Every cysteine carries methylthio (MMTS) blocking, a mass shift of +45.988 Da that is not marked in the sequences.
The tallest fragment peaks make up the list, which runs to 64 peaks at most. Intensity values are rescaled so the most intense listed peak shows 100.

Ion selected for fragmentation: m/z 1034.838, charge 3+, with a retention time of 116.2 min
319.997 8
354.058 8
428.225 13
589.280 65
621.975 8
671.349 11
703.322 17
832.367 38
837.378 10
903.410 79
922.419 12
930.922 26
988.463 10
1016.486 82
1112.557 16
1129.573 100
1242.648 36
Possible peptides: {"RGVDKDGNVGNFNETEQILLAENPESEK": "90%"}
Modifications: none
Elemental formula: C130H208N38O50
Calculated mass: 3101.4901 Da
Share of listed intensity explained: 92%
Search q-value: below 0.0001
Source protein: Phosphatidylinositol-3-phosphatase SAC1 (SAC1, P32368)
Residues whose order the peaks leave open: R1-D4, K5-D6, G7-N11, F12-Q17, P24-K28
Assigned peaks: 428.225 b4; 589.280 y5; 671.349 b6; 703.322 y6; 832.367 y7; 903.410 y8; 922.419 b17-NH3++; 930.922 b17++; 1016.486 y9; 1112.557 b11; 1129.573 y10; 1242.648 y11

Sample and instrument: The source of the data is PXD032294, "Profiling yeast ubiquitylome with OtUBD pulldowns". The origin of the sample is Saccharomyces cerevisiae. Sample conditions: material: whole cell lysate, affinity pulldown eluate; medium: YPD; time: mid-exponential phase. The proteins were cleaved with trypsin. Recorded on Q Exactive.